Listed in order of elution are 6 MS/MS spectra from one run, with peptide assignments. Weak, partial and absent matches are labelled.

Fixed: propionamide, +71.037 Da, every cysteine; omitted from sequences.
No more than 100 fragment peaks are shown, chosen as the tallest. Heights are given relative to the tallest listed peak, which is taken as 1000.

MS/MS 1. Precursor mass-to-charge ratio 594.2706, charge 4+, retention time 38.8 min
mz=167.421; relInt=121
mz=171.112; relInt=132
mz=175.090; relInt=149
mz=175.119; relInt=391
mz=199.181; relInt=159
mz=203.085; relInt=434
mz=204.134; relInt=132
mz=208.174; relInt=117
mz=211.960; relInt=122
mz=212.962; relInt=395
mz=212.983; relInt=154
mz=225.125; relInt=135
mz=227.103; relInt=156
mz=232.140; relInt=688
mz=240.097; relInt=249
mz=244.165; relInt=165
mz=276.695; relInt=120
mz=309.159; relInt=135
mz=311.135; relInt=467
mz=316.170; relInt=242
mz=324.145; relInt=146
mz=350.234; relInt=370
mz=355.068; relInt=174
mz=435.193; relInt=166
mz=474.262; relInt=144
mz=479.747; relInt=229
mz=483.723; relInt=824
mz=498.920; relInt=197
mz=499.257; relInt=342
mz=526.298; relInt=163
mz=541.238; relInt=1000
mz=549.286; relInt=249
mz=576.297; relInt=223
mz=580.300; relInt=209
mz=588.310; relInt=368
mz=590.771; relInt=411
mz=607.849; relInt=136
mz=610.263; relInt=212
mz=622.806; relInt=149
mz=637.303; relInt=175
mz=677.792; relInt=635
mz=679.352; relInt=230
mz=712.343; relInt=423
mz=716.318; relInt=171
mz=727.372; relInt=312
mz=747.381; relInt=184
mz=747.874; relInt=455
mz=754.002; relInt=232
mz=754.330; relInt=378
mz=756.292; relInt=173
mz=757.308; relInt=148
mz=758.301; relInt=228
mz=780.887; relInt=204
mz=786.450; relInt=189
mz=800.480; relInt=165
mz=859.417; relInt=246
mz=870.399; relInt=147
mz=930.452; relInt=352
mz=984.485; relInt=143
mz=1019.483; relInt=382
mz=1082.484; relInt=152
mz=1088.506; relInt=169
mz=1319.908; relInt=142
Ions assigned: y1 (175.119), y2 (232.140), y5++ (309.159), y8++ (483.723), y9++ (541.238), y10++ (590.771), y11++ (677.792), y18+++ (754.002), b4 (499.257), b6 (727.372), b8 (1019.483), y18+++ iso1 (754.330)
Top candidate: LNDRLDYECVDGYENRDGR with an M+1 precursor (secure)

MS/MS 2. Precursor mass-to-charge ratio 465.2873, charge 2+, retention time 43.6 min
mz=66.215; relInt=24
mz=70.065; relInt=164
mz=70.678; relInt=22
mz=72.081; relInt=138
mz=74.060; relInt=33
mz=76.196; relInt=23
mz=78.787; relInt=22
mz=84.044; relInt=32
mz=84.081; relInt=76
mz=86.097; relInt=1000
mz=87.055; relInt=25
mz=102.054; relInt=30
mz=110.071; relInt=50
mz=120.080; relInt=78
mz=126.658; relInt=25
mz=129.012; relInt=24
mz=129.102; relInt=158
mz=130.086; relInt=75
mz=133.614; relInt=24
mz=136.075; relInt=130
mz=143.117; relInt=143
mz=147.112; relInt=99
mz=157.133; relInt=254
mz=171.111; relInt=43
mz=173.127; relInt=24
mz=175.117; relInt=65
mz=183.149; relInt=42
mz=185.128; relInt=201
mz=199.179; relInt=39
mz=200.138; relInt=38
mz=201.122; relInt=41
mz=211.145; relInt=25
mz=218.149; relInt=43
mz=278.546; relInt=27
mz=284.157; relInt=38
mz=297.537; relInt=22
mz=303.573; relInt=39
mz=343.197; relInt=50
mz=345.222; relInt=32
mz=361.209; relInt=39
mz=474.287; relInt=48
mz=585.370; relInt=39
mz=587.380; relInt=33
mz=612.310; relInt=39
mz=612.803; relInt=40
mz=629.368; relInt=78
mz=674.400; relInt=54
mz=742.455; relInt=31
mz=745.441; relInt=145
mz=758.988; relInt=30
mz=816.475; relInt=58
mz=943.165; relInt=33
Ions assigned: y1 (147.112), y2 (218.149), y3 (361.209), y4 (474.287), y5 (587.380), y6 (674.400), y7 (745.441), y8 (816.475), b2 (185.128), b4 (343.197), y1-H2O (129.102), y1-NH3 (130.086), y2-H2O (200.138), y2-NH3 (201.122), a2 (157.133), immonium K-NH3 (84.081), immonium L/I (86.097)
Top candidate: LAASLLE[+14.0157]AK (probable)

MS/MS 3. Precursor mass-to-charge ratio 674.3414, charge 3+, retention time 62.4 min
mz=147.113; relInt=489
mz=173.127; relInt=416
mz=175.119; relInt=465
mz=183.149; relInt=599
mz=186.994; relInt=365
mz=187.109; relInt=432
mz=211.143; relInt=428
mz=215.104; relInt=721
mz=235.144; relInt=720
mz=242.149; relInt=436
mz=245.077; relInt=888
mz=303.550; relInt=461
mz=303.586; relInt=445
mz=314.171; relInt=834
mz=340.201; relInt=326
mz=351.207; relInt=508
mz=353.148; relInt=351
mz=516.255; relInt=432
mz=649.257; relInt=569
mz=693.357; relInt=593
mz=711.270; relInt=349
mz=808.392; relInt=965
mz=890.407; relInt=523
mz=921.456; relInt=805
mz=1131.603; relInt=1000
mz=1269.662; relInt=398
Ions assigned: y1 (147.113), y3 (351.207), y6 (693.357), y7 (808.392), y8 (921.456), y10 (1131.603), b8 (649.257), b10 (890.407)
Top candidate: AGGSASAM[+15.9949]LQPLLDN[+0.9840]QVGFK (uncertain); alternatively AGGSASAM[+15.9949]LQPLLDNQ[+0.9840]VGFK (outside chance)
Localization is not certain.

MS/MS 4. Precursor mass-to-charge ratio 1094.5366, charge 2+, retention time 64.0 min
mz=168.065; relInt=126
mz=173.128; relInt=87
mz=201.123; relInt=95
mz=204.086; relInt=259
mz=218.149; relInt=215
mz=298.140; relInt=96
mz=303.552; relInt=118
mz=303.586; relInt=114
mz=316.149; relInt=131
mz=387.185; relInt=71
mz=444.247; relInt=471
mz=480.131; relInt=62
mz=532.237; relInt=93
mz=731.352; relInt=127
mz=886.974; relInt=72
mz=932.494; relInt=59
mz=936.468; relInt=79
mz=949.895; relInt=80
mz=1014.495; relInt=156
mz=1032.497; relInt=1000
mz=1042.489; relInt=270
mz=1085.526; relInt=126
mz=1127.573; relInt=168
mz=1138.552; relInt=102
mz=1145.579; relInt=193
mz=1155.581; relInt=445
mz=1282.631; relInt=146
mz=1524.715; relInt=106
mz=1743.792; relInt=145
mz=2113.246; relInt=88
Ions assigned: y2 (218.149), y4 (444.247), y7 (731.352), y10 (1032.497), y11 (1145.579), y12 (1282.631), y14 (1524.715), y17++ (936.468), b2 (201.123), b3 (316.149), b4 (387.185), b9 (1042.489), b10 (1155.581), y10-H2O (1014.495), y11-H2O (1127.573), b3-H2O (298.140), b5-H2O (532.237), b10-NH3 (1138.552), a2 (173.128), parent-NH3++ (1085.526)
Top candidate: SLDAYLNQHLPGFGTEPEAK with an M+1 precursor (secure)

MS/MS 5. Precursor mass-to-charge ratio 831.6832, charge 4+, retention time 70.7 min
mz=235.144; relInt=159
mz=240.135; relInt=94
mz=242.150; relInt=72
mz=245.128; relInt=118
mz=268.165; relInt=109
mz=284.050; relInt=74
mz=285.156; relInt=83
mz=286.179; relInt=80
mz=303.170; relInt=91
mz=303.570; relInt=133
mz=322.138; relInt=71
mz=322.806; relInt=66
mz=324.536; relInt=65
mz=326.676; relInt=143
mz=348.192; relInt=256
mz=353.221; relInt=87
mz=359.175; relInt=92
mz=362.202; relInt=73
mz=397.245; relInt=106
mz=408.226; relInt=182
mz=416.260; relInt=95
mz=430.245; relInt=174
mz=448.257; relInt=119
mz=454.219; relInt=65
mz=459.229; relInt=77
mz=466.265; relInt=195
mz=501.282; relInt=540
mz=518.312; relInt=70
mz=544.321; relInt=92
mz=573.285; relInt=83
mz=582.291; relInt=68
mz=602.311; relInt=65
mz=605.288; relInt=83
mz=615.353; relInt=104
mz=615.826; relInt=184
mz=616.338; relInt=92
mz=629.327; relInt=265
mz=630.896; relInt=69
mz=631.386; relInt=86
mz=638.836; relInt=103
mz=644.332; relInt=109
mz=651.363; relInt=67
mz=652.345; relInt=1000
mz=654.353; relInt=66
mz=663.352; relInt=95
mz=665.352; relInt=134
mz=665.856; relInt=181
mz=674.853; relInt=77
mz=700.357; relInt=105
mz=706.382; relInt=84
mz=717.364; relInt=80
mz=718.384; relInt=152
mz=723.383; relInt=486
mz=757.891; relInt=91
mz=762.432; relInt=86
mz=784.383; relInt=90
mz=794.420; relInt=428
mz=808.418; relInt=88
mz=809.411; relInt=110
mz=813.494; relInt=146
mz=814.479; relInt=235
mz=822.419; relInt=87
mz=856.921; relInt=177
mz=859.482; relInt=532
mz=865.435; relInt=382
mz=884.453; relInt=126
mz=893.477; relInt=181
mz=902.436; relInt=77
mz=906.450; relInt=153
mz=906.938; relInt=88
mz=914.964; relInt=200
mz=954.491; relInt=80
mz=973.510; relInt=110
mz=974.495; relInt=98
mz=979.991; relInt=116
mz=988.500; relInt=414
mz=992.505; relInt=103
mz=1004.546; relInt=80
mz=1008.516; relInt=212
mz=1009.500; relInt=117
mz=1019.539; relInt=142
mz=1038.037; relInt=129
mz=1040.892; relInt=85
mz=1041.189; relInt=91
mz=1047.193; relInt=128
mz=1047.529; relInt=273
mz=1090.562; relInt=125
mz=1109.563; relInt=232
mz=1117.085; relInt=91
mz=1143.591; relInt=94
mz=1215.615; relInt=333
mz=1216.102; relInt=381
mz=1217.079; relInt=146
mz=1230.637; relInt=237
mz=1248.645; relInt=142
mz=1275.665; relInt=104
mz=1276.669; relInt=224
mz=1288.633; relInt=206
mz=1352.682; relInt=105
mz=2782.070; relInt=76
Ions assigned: y4 (408.226), y6 (652.345), y6++ (326.676), y7 (723.383), y8 (794.420), y9 (893.477), y10 (1008.516), y11 (1109.563), y14++ (757.891), y15++ (808.418), y16++ (865.435), y17++ (914.964), y18++ (988.500), y19++ (1038.037), y21++ (1117.085), y28+++ (992.505), b3 (348.192), b9 (1019.539), b10 (1090.562), b12 (1248.645), b22++ (1215.615), y16-NH3++ (856.921), y17-NH3++ (906.450), y18-NH3++ (979.991), y22-H2O++ (1143.591), b12-H2O (1230.637), b12-H2O++ (615.826), b13-H2O++ (665.352), b13-NH3++ (665.856), int. AAP (240.135), int. VAA (242.150), int. PF (245.128), int. PFGG (359.175)
Top candidate: ALYVSDKLEAGTVFVNTYNKTDVAAPFGGFK with an M+1 precursor (secure)

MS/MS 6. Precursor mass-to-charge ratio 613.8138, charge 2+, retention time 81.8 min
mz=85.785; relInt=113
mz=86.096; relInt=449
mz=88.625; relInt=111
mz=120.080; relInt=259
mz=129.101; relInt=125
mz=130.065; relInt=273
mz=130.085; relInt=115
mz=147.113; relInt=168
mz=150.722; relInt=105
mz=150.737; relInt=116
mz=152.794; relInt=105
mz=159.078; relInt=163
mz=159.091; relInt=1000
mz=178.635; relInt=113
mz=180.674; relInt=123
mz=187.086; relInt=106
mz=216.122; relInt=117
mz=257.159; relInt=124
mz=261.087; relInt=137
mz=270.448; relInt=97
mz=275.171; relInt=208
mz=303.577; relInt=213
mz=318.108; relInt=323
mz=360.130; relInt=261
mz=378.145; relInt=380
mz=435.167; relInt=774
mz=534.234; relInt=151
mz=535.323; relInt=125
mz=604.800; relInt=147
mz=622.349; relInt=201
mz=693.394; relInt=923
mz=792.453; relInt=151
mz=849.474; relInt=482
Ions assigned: y1 (147.113), y2 (275.171), y4 (535.323), y5 (622.349), y6 (693.394), y7 (792.453), y8 (849.474), b2 (378.145), b3 (435.167), b4 (534.234), y1-H2O (129.101), y1-NH3 (130.085), y2-H2O (257.159), b2-H2O (360.130), parent-H2O++ (604.800), int. AS (159.078), immonium L/I (86.096), immonium F (120.080), immonium W (159.091)
Top candidate: [+27.9949]-YWGVASFLQK (probable)

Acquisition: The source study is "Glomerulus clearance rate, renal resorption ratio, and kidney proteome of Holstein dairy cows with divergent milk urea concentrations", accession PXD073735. Biological source: Bos taurus. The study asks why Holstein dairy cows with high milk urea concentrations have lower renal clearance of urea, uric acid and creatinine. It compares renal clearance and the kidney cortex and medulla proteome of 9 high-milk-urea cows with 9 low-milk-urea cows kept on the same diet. Sample conditions: strain: German Holstein; material: kidney cortex and medulla; medium: total mixed ration, 15% crude protein. Peptides were generated by digestion with trypsin. Data acquired on Q Exactive HF.